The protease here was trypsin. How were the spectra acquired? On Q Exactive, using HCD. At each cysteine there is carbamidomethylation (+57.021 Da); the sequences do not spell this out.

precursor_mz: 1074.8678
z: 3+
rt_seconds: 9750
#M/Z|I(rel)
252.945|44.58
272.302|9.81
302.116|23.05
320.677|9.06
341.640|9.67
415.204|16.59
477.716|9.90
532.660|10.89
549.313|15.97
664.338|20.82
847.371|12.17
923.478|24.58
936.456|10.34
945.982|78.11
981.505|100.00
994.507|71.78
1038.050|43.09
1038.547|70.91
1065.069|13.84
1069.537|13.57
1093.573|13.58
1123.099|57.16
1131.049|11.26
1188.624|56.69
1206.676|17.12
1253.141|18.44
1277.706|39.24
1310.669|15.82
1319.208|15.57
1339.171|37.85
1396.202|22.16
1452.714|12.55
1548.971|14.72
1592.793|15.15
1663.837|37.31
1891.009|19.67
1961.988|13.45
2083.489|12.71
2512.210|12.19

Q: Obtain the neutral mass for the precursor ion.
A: A neutral mass of 3221.582 Da follows from (m/z − 1.00728) × 3.

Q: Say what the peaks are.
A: 549.313: y4, 664.338: y5, 923.478: y7, 994.507: y8, 1093.573: y9, 1206.676: y10, 1277.706: y11, 1592.793: y14, 1663.837: y15, 1891.009: y18, 945.982: y18²⁺, 1961.988: y19, 981.505: y19²⁺, 1038.050: y20²⁺, 1123.099: y22²⁺, 1188.624: y23²⁺, 1253.141: y24²⁺, 847.371: b8, 1065.069: y21-NH3²⁺, 302.116: b3-H2O, 415.204: b4-H2O, 1038.547: y20²⁺ 13C

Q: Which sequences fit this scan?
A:
#1 MTSLNGNEMVAIAGGLADAEALVAMKDLFNR 99%

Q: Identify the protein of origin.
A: NADH-ubiquinone oxidoreductase 75 kDa subunit, mitochondrial (NEMVEDRAFT_v1g226219, A7RI03), residues 338 to 368.

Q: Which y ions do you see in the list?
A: y4, y5, y7, y8, y9, y10, y11, y14, y15, y18, y19, y20, y22, y23 and y24.